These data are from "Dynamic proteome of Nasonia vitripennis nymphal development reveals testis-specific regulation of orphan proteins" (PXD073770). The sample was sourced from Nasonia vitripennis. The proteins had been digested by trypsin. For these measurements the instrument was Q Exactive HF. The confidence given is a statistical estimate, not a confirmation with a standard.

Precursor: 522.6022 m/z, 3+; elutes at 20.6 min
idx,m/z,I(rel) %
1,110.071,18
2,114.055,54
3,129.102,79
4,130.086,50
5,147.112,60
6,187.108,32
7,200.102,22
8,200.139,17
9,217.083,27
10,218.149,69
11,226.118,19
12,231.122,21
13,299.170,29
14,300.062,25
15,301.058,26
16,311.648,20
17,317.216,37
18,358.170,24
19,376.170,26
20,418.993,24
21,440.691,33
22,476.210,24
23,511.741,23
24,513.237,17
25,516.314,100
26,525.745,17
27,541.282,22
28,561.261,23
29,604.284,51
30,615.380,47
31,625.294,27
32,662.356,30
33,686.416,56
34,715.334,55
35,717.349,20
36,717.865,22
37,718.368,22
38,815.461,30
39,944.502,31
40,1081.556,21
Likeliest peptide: (ac)-AENKHEEAVAQVAK (confidence 99%)
PTMs: acetylation on the N-terminus | Elemental formula: C66H108N20O24 | Calculated monoisotopic mass: 1564.7845 Da | Bonds covered: 12 of 13 | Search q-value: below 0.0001
Fragment ions:
- 110.071: imm H
- 114.055: b1+
- 129.102: y1-H2O+
- 130.086: y1-NH3+
- 147.112: y1+
- 200.102: AQ internal
- 200.139: y2-H2O+
- 218.149: y2+
- 299.170: VAQ internal
- 311.648: b5++
- 317.216: y3+
- 376.170: b6++
- 440.691: b7++
- 476.210: b8++
- 516.314: y5+
- 525.745: b9++
- 541.282: y10++
- 561.261: b10++
- 604.284: b5-H2O+
- 615.380: y6+
- 625.294: b11++
- 662.356: y12++
- 686.416: y7+
- 717.865: y13-H2O++
- 718.368: y13-NH3++
- 815.461: y8+
- 944.502: y9+
- 1081.556: y10+